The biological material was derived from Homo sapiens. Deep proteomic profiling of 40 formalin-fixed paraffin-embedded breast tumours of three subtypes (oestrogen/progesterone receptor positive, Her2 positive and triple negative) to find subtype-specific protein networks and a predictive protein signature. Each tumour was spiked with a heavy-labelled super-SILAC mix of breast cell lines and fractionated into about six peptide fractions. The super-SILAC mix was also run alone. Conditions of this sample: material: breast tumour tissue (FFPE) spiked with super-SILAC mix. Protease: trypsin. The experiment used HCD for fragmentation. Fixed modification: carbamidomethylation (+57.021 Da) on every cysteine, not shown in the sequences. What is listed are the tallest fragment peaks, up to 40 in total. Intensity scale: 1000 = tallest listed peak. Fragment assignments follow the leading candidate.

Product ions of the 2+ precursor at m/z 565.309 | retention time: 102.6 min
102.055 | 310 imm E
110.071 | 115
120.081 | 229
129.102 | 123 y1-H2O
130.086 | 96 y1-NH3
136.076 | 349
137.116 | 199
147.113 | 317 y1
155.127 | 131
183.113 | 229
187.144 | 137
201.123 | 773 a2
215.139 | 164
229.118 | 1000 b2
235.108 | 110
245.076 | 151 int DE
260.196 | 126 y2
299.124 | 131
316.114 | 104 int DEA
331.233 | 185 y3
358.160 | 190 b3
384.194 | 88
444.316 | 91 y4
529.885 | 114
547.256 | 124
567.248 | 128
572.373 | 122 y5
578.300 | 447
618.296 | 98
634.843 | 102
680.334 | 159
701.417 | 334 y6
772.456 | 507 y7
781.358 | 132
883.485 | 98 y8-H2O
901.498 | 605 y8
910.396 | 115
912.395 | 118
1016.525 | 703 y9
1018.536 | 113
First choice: LDEAEQIALK
Posterior probability: 50%
Next best: LDEAEQLALK, probability 50%
Measured neutral mass: 1128.603 Da